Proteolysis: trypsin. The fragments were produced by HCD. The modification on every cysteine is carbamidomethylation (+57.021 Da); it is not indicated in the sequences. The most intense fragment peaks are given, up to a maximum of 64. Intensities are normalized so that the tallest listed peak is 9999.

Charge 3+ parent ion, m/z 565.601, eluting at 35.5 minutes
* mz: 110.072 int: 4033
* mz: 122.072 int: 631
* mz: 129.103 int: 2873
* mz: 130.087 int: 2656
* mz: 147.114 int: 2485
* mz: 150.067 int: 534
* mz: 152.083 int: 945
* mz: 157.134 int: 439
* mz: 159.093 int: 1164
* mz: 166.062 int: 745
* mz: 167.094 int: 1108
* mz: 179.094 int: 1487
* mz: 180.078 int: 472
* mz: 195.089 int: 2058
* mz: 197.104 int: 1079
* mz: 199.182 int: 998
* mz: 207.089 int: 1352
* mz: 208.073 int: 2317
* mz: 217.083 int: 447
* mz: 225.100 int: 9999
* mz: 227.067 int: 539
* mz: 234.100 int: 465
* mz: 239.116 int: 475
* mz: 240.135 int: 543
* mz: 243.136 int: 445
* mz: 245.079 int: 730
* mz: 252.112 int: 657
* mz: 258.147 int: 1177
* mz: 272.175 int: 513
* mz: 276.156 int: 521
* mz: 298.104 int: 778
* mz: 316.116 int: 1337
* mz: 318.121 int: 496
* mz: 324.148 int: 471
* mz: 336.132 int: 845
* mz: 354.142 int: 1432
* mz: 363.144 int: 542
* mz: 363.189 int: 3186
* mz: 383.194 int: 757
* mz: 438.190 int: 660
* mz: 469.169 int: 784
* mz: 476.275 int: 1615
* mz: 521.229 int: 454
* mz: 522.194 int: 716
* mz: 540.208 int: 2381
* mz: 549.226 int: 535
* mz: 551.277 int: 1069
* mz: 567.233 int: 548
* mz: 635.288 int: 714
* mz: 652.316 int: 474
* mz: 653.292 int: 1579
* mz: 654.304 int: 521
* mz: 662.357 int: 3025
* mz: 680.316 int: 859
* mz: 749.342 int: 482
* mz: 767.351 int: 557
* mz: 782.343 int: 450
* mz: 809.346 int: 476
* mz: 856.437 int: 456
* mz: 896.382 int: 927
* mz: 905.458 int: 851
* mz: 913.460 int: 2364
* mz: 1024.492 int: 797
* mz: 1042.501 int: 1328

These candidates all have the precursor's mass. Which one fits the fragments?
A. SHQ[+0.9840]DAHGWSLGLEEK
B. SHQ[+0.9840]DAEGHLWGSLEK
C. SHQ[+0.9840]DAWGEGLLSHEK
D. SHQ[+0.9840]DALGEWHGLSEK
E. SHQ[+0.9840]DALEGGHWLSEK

E - SHQ[+0.9840]DALEGGHWLSEK. b and y ions matched: 6 for A, 7 for B, 6 for C, 11 for D and 15 for E.

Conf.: very strong, 99%
Peaks accounted for: 110.072 is immonium H | 129.103 is y1-H2O+ | 130.087 is y1-NH3+ | 147.114 is y1+ | 159.093 is immonium W | 167.094 is int(GH-CO) | 195.089 is int(GH) | 197.104 is a2+ | 207.089 is b2-H2O+ | 217.083 is int(SE) | 225.100 is b2+ | 243.136 is int(LE) | 245.079 is int(Q[+0.9840]D) | 252.112 is int(GGH) | 258.147 is y2-H2O+ | 276.156 is y2+ | 316.116 is int(Q[+0.9840]DA) | 324.148 is int(HW) | 336.132 is b3-H2O+ | 354.142 is b3+ | 363.189 is y3+ | 438.190 is int(GGHW) | 469.169 is b4+ | 476.275 is y4+ | 522.194 is b5-H2O+ | 540.208 is b5+ | 635.288 is b6-H2O+ | 653.292 is b6+ | 662.357 is y5+ | 782.343 is b7+ | 856.437 is y7+ | 896.382 is b9+ | 913.460 is y8+ | 1024.492 is y9-H2O+ | 1042.501 is y9+